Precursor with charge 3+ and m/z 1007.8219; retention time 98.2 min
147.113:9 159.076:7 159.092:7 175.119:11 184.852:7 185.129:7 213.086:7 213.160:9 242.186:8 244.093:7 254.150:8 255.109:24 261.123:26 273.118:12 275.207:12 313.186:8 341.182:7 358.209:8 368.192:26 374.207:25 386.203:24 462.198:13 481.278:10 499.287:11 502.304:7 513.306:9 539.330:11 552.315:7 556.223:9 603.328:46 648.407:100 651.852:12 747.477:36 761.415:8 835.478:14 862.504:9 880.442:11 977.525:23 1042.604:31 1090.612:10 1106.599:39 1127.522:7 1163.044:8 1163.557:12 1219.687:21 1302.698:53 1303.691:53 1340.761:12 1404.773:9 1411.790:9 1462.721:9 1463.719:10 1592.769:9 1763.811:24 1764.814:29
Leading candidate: LGGSALAQAFDQVGDEC[Carbamidomethyl]PDLDDVPYLKK - 0.90
Modified residues: carbamidomethylation on C17
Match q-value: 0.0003
From protein: phosphoribosylformylglycinamidine synthase (KK1_045178, A0A151QUH5)
Order not fixed by the main ion series: L1-A5, A7-V13, G14-E16, P24-L26
Annotated peaks:
- y1, 147.113
- y2, 275.207
- y5, 648.407
- y6, 747.477
- y7, 862.504
- y8, 977.525
- y9, 1090.612
- y10^2, 603.328
- y11, 1302.698
- y11^2, 651.852
- y12, 1462.721
- y15, 1763.811
- b5, 386.203
- b6, 499.287
- b5-H2O, 368.192
- b6-H2O, 481.278
- b7-H2O, 552.315
- a5, 358.209
- int(SA), 159.076
- int(AL), 185.129
- int(PD), 213.086
- int(LK), 242.186
- int(DQ), 244.093
- int(PY), 261.123
- int(GGSA), 273.118
- int(LAQ), 313.186
- int(PYL), 374.207
- int(QAFD), 462.198
- int(PYLK), 502.304
- int(PDLDD), 556.223
- y11 M+1, 1303.691
- y12 M+1, 1463.719
- y15 M+1, 1764.814

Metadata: This sample is of Cajanus cajan origin. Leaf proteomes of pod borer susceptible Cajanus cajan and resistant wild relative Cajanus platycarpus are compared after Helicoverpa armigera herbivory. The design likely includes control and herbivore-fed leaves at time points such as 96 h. Experimental condition: material: leaf. The proteins underwent trypsin digestion. Measured on Q Exactive HF.